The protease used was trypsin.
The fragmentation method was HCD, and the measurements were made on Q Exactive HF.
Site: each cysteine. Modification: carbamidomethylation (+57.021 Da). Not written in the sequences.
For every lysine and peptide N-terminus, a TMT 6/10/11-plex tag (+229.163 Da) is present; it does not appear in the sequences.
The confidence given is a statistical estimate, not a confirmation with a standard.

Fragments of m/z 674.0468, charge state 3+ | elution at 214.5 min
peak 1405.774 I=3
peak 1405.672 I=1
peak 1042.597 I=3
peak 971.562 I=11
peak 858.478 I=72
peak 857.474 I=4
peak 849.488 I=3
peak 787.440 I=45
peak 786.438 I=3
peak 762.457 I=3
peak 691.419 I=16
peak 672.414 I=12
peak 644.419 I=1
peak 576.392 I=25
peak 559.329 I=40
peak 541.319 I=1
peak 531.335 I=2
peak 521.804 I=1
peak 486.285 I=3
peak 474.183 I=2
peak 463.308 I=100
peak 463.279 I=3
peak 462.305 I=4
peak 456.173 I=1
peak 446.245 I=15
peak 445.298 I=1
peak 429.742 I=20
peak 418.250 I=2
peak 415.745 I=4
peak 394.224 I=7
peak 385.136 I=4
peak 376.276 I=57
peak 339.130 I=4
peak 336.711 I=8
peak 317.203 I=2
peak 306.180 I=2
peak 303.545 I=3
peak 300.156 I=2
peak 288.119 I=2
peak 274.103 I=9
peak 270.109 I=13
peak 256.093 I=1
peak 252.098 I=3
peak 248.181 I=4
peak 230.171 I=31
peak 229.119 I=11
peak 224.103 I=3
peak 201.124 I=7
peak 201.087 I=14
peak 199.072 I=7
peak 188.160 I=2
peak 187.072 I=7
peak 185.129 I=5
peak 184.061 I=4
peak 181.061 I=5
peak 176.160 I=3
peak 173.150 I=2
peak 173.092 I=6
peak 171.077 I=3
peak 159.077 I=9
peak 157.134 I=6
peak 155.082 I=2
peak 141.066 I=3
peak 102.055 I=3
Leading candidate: SELIDAIAESADISK
Chance of being right: 0.99
Other candidates: none
Mods: only the fixed ones | Calculated monoisotopic mass: 2019.1141 Da | Matched intensity: 82% | Bonds covered: 14 of 14
Annotated peaks: 102.06 = immonium E, 141.07 = int SA-H2O, 157.13 = int AI-CO, 159.08 = int SA, 173.09 = int AE-CO, 185.13 = int AI, 187.07 = int DA, 201.09 = int AE, 201.12 = int IS, 229.12 = int ID, 230.17 = tag ion, 256.09 = int SAD-H2O, 270.11 = int AES-H2O, 274.10 = int SAD, 288.12 = int AES, 300.16 = int IDA, 317.20 = b1, 376.28 = y1, 418.25 = a2, 445.30 = y2-H2O, 446.25 = b2, 463.31 = y2, 531.34 = a3, 541.32 = b3-H2O, 559.33 = b3, 576.39 = y3, 644.42 = a4, 672.41 = b4, 691.42 = y4, 762.46 = y5, 787.44 = b5, 849.49 = y6, 858.48 = b6, 971.56 = b7, 1042.60 = b8